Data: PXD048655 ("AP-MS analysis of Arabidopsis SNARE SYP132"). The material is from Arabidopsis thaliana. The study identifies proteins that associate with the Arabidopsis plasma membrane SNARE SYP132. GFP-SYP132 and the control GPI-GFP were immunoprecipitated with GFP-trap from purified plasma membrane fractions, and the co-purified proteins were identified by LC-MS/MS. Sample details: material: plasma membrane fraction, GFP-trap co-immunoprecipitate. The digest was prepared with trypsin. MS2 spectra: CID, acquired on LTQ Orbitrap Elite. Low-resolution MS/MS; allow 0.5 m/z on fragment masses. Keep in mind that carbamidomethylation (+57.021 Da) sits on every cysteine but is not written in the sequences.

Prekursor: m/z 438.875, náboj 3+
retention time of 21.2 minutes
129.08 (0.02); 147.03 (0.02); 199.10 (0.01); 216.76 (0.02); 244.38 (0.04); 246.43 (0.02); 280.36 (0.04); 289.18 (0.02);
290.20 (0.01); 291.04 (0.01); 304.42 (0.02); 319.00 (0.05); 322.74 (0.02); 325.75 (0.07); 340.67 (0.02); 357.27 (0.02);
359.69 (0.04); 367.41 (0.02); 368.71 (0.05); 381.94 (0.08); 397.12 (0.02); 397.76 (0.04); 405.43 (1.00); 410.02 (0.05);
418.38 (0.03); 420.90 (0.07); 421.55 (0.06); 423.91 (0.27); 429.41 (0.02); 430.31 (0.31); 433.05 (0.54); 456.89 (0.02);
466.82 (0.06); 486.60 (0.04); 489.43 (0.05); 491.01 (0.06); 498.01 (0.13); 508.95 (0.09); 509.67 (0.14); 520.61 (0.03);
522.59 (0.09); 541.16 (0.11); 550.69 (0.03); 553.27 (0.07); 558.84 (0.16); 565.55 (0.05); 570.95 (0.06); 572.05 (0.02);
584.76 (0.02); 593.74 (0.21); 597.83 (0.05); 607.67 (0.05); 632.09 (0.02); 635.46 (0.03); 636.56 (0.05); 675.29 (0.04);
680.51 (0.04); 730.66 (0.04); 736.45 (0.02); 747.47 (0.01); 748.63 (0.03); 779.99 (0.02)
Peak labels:
m/z 340.67: y5(2+)
m/z 509.67: y8(2+) +SHI
m/z 558.84: y9(2+) +V
m/z 405.43: y10(3+) +P
m/z 635.46: b6
m/z 736.45: b7 +T
m/z 368.71: b7(2+)
m/z 570.95: b10(2+) +ECD
Best hit: TPVSHITECDR 99%
Backbone bonds with an ion: 6 of 10
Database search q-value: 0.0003
Measured neutral mass: 1313.603 Da
Residues the ladder does not order: S4-I6, E8-D10